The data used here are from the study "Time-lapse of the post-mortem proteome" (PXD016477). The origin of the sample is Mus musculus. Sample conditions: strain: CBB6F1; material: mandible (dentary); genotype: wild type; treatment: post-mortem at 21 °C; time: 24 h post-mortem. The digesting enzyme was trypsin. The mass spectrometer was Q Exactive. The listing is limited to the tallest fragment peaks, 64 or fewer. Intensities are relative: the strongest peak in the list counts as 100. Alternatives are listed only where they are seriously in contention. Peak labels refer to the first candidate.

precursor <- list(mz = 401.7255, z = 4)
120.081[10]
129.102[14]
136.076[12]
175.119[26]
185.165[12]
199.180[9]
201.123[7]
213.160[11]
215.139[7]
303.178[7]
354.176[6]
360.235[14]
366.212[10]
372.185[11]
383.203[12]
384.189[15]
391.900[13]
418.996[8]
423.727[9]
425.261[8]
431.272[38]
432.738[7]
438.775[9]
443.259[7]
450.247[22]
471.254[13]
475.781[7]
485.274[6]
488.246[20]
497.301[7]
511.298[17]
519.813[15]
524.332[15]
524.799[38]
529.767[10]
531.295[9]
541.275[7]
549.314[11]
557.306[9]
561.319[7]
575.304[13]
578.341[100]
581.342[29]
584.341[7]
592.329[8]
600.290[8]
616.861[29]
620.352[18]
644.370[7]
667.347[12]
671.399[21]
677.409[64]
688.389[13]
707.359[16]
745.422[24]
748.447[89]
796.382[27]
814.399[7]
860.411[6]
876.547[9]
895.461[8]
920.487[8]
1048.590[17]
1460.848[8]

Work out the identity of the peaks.
360.235 = y3 +GRK; 431.272 = y4 +A; 578.341 = y5 +F; 677.409 = y6 +V; 748.447 = y7 +A; 876.547 = y8 +K; 438.775 = y8²⁺; 1048.590 = y10 +GD; 524.799 = y10²⁺; 581.342 = y11²⁺ +L; 616.861 = y12²⁺ +A; 129.102 = y1-H2O; 561.319 = y5-NH3; 366.212 = y7-NH3²⁺; 215.139 = a2; 120.081 = immonium F

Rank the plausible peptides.
IEEALGDKAVFAGRK, probability 0.99

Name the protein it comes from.
Beta-enolase (Eno3, P21550), residues 413 to 427.